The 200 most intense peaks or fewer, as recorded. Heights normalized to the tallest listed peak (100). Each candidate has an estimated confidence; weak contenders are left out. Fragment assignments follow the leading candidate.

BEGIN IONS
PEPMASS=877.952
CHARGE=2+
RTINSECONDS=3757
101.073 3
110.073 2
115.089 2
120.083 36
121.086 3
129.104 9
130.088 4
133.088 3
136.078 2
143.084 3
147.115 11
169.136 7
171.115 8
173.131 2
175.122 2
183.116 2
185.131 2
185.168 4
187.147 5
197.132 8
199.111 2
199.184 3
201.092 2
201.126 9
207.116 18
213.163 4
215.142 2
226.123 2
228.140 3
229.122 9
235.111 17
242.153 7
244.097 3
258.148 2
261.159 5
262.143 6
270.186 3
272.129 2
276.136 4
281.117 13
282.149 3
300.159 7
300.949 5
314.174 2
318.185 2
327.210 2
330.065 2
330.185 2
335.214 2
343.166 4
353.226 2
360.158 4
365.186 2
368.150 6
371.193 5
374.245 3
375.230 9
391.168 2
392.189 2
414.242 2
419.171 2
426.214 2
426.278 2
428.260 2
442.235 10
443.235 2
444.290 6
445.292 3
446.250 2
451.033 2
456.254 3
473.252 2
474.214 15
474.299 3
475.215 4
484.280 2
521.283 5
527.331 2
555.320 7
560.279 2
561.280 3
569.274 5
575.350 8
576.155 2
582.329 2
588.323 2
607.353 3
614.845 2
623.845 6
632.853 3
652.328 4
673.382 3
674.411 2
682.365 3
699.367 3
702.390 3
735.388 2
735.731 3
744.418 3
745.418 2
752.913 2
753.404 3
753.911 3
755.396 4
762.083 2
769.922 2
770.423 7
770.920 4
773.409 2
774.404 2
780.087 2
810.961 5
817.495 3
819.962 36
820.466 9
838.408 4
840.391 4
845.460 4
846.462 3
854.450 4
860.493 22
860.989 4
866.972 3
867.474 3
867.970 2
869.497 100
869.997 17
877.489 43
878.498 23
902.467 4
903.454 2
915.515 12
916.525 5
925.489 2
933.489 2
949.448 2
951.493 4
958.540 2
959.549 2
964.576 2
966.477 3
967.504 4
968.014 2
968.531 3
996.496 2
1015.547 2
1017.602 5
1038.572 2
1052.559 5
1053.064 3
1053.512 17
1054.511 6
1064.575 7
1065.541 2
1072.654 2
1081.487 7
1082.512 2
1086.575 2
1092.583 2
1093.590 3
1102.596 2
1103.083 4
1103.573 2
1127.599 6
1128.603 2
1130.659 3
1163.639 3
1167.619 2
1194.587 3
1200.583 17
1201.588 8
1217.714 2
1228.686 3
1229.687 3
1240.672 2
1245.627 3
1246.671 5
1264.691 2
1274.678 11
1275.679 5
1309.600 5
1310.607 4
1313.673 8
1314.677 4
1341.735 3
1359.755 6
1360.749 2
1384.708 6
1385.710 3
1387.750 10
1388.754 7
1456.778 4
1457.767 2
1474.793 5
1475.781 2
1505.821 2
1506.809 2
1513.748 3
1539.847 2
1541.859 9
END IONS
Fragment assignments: a2+ 115.09 | imm(F) 120.08 | imm(F) 13C 121.09 | b2+ 143.08 | b3+ 242.15 | y2+ 281.12 | internal AVE-H2O 282.15 | internal AVE 300.16 | internal EAL 314.17 | internal LFG 318.19 | internal PDF 360.16 | y3+ 368.15 | b4+ 371.19 | a5+ 414.24 | internal GRPD 426.21 | b5+ 442.24 | b5+ 13C 443.24 | b6+ 555.32 | internal PDFIS 560.28 | b7+ 702.39 | y7+ 840.39 | b9+ 915.52 | b9+ 13C 916.53 | y8+ 996.50 | y9+ 1053.51 | y9+ 13C 1054.51 | b11+ 1127.60 | b11+ 13C 1128.60 | y10+ 1200.58 | y10+ 13C 1201.59 | a12+ 1246.67 | b12+ 1274.68 | b12+ 13C 1275.68 | y11+ 1313.67 | y11+ 13C 1314.68 | a13+ 1359.76 | a13+ 13C 1360.75 | y12+ 1384.71 | y12+ 13C 1385.71 | b13+ 1387.75 | b13+ 13C 1388.75 | b14-H2O+ 1456.78 | b14+ 1474.79 | y13+ 1513.75
Candidates:
1. AAVEALFGRPDFISFD, very high, 99%
Mods: none | Molecular formula: C82H119N19O24 | Calculated mass: 1753.8675 Da | Intensity explained: 26% | Bonds covered: 12 of 15 | Species: Carnobacterium divergens | Neutral mass: 1753.889 Da | Termini: one end was not made by the enzyme

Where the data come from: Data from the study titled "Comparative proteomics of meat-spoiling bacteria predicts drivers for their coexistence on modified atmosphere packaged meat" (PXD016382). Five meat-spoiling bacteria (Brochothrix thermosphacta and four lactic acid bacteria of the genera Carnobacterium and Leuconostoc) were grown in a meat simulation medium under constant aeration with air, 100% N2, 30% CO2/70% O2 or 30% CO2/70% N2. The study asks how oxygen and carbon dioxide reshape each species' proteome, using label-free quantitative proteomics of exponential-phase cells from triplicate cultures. Experimental condition: material: bacterial cells; medium: meat simulation medium; time: exponential growth phase. The proteins underwent trypsin digestion. How were the spectra acquired? On Q Exactive HF-X, using HCD.